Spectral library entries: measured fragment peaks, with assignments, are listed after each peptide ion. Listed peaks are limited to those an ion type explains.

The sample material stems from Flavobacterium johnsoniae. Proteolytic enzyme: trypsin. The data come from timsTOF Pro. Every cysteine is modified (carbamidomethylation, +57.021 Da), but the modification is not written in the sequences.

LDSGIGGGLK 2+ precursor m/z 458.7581
203.0690(17) int. DS
298.1390(22) b3-18
317.2200(42) y3
373.1750(19) b4
374.2420(52) y4
431.2620(341) y5
544.3510(139) y6
601.3680(260) y7
629.3260(17) a8
657.3310(23) b8
670.3840(47) y8-18
688.4000(999) y8
785.4190(242) y9-18
803.4270(627) y9
How sure: 99%

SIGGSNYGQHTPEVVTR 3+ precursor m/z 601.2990
375.2320(18) y3
562.2970(20) y10^2
700.4020(102) y6
744.3750(18) y13^2
938.5080(28) y8
1066.5690(11) y9
1286.6541(65) y11
1544.7480(50) y14
1584.7440(94) y15-17
1601.7729(999) y15
1714.8680(20) y16
How sure: 99%